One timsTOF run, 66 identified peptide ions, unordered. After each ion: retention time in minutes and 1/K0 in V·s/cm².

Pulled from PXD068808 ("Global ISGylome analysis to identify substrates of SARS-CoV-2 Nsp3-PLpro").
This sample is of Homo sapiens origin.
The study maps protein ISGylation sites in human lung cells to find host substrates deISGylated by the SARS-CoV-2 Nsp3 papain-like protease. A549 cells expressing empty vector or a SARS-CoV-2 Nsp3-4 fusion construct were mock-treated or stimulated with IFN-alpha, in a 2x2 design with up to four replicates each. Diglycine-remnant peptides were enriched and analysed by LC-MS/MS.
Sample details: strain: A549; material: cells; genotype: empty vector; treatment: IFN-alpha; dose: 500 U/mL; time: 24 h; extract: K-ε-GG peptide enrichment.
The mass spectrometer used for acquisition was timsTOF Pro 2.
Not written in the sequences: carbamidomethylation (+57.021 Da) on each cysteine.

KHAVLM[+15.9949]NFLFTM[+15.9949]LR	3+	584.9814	38.8	0.792
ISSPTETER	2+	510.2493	18.2	0.781
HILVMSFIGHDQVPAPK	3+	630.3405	37.2	0.885
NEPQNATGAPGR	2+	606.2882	15.9	0.839
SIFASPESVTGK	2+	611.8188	32.1	0.861
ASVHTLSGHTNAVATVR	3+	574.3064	21.5	0.782
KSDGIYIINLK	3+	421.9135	35.2	0.733
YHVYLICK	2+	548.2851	29.4	0.836
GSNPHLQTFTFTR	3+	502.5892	31.4	0.743
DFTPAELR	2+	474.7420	31.5	0.792
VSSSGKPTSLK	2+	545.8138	21.4	0.855
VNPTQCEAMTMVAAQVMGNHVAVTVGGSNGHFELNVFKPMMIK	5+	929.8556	49.7	1.090
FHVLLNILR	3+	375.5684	40.9	0.730
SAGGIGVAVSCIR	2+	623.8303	32.3	0.871
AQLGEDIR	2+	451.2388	23.4	0.762
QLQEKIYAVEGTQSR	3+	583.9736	28.6	0.842
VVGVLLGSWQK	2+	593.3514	39.8	0.872
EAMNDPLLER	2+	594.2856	32.0	0.855
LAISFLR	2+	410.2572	35.2	0.742
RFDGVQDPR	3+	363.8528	20.8	0.712
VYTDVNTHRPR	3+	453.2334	17.5	0.712
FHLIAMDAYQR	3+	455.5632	35.5	0.737
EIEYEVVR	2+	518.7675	28.8	0.832
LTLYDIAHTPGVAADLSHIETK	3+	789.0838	42.9	1.034
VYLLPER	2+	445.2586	36.8	0.753
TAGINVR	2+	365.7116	20.3	0.712
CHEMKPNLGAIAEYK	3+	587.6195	29.5	0.802
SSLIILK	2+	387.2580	34.0	0.736
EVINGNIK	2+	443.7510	21.9	0.751
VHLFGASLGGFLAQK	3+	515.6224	42.4	0.825
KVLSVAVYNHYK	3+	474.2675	25.6	0.779
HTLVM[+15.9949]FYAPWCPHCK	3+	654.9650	37.3	0.889
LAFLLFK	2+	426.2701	46.7	0.763
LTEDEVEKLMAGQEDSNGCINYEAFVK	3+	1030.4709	42.2	0.995
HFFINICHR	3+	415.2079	30.4	0.717
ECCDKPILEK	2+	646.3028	21.2	0.927
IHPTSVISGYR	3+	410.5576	26.6	0.710
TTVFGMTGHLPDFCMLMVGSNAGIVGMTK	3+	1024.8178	51.9	1.043
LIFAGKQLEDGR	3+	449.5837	30.3	0.744
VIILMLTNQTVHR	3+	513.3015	38.9	0.778
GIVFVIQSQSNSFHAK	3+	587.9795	36.2	0.819
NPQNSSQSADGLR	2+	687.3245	17.9	0.894
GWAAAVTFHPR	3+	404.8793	32.6	0.739
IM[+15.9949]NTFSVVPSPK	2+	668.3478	33.0	0.929
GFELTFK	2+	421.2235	37.3	0.727
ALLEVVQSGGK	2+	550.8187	31.9	0.836
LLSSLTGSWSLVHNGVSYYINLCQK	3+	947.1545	48.7	0.975
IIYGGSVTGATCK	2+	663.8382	26.6	0.878
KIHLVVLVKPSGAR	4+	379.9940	27.5	0.748
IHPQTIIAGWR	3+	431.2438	34.0	0.731
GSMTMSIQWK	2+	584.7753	35.8	0.857
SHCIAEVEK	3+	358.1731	18.1	0.710
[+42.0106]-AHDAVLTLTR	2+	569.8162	29.6	0.847
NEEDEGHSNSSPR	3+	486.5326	12.7	0.751
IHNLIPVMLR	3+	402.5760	38.2	0.745
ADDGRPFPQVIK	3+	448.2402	29.9	0.769
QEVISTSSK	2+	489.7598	18.2	0.794
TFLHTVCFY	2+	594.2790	40.7	0.862
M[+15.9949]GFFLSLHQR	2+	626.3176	35.3	0.901
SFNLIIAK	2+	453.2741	37.3	0.779
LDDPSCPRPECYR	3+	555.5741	23.1	0.780
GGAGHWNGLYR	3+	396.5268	26.0	0.705
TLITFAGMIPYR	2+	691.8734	46.9	0.935
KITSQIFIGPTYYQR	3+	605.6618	35.5	0.857
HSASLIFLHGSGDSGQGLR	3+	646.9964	31.4	0.886
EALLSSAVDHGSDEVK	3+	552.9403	28.9	0.825